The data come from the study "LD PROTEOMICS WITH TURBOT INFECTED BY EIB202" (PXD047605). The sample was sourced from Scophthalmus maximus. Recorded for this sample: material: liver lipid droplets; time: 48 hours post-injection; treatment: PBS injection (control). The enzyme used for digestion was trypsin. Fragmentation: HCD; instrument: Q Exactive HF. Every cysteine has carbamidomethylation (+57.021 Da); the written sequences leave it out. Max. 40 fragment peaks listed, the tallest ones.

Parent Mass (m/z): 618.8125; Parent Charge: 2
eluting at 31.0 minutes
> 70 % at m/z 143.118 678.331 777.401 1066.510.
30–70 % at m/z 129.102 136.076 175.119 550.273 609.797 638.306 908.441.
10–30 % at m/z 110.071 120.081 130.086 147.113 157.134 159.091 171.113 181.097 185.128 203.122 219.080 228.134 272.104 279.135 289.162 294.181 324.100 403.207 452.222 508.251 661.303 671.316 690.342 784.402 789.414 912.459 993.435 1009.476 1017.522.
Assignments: 777.401 [y6]; 678.331 [y5]; 143.118 [a2]; 1066.510 [y9]; 908.441 [y7]; 550.273 [y4]; 175.119 [y1]; 171.113 [b2]; 120.081 [Imm-F]; 289.162 [y2]; 403.207 [y3]; 228.134 [b3]; 661.303 [y5-NH3]
Sequence: GIGTMVQFNNR
Probability: 99%
PTMs: none; Theoretical neutral mass: 1235.6081 Da; Matched intensity: 54%; Backbone bonds with an ion: 9 of 10; Measured neutral mass: 1235.610 Da; Residues whose order the peaks leave open: G1-I2
Probable co-eluting peptide: YCQLYAFDR (2+, m/z 618.28): 324.100 [b2]; 508.251 [y4]; 671.316 [y5]; 784.402 [y6]; 912.459 [y7]